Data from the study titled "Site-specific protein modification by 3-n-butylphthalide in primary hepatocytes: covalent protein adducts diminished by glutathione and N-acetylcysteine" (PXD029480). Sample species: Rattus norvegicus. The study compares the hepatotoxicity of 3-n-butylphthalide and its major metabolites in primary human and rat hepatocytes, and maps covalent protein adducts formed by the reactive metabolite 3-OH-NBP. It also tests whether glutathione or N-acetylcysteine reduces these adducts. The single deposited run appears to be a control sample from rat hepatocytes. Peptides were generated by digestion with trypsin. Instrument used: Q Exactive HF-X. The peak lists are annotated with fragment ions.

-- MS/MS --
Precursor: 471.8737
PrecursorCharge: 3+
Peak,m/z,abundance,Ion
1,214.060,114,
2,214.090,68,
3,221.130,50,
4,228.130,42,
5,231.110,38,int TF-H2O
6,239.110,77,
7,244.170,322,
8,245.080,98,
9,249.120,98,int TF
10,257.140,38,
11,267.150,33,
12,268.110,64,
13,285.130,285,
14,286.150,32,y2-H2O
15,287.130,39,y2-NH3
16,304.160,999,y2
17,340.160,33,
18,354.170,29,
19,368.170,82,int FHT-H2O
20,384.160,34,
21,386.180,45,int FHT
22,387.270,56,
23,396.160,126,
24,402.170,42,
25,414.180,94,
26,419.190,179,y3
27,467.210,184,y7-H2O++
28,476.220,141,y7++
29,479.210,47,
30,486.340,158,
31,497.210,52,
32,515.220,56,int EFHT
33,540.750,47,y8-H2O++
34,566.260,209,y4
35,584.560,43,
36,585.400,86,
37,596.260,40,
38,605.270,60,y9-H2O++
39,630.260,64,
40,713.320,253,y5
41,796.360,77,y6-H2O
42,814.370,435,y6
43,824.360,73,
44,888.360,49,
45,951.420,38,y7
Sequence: DAEFHTFFDER, near certain
Chemical formula: C64H84N16O21
Mass error: -0.3 ppm
Backbone bonds with an ion: 6 of 10
Protein's organism: Rattus norvegicus
Measured neutral mass: 1412.599 Da
Specificity: one end was not made by the enzyme